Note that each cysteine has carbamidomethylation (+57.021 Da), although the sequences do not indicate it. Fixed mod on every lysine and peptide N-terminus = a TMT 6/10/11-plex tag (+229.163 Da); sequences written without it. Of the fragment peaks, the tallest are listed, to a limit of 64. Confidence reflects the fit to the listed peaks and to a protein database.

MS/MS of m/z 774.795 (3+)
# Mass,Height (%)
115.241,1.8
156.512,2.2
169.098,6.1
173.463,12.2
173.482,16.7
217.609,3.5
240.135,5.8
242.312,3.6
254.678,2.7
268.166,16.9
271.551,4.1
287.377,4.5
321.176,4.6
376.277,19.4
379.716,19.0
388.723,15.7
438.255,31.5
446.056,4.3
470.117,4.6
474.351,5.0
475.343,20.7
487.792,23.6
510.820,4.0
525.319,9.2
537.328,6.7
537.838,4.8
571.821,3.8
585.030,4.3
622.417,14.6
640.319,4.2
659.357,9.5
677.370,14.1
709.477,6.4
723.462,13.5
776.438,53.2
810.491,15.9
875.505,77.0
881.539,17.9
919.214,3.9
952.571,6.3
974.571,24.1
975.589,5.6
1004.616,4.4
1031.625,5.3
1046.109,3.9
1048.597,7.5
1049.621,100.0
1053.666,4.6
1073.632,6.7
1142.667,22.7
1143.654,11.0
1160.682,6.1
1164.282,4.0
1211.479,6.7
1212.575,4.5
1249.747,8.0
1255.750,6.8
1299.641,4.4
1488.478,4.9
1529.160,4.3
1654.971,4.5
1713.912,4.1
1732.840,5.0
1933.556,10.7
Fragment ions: 1049.621 is y8 | 875.505 is b7 | 776.438 is b6 | 974.571 is b8 | 1142.667 is b10-H2O | 475.343 is y2 | 376.277 is y1 | 881.539 is y6 | 810.491 is y5 | 622.417 is y3 | 677.370 is b5 | 723.462 is y4 | 659.357 is b5-H2O | 525.319 is y8++ | 1249.747 is y10 | 1255.750 is b11-H2O | 1073.632 is b9 | 952.571 is y7 | 1160.682 is b10 | 169.098 is internal PA | 240.135 is internal PAA | 1031.625 is y8-H2O
First choice: ATSTSVVVVSLPAASTFVK
Estimated confidence: firm, 99%
Other possibilities: none
Elemental formula: C100[13C]8H182N22[15N]2O31; Theoretical neutral mass: 2321.3612 Da; Explained intensity: 60%; Cleavages seen: 14 of 18; Stretches of unproven order: A1-S5

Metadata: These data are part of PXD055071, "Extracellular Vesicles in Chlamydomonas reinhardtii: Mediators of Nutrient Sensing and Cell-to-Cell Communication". Taxonomy: Chlamydomonas reinhardtii. enzyme=trypsin. Setup: Orbitrap Fusion, HCD.